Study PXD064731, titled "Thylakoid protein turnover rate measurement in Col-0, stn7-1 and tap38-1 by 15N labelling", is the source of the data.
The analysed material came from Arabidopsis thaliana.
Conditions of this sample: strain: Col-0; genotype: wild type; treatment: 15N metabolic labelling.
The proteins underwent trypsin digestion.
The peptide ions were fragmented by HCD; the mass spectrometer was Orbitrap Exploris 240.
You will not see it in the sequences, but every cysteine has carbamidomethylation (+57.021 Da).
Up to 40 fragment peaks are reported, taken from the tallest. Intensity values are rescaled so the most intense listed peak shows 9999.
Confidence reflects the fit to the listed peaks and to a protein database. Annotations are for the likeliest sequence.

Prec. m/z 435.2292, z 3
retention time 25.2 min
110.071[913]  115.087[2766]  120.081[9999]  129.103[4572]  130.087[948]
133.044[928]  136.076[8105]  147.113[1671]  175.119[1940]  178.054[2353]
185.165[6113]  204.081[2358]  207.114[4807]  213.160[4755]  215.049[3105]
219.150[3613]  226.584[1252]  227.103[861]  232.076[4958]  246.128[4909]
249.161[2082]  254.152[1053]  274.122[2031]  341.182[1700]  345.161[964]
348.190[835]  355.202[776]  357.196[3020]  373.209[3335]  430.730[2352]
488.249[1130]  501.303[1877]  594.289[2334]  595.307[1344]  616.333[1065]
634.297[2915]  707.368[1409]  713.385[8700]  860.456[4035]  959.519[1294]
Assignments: [(147.113, "y1"), (373.209, "y3"), (501.303, "y4"), (616.333, "y5"), (713.385, "y6"), (357.196, "y6^2"), (860.456, "y7"), (430.730, "y7^2"), (959.519, "y8"), (232.076, "b2"), (345.161, "b3"), (129.103, "y1-18"), (130.087, "y1-17"), (355.202, "y3-18"), (348.190, "y6-18^2"), (204.081, "a2"), (185.165, "int. IV-28"), (213.160, "int. IV"), (227.103, "int. PE"), (246.128, "int. CI-28"), (274.122, "int. CI"), (341.182, "int. PDK"), (488.249, "int. FPDK"), (120.081, "F immonium"), (133.044, "C(cam) immonium")]
Peptide matches:
1) ACIVFPDKPEK [99%]
Precursor error: +1.2 ppm; Share of listed intensity explained: 65%; Bond coverage: 8 of 10; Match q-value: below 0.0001; Measured neutral mass: 1302.666 Da; Order not shown by the fragments: A1-C2, P9-E10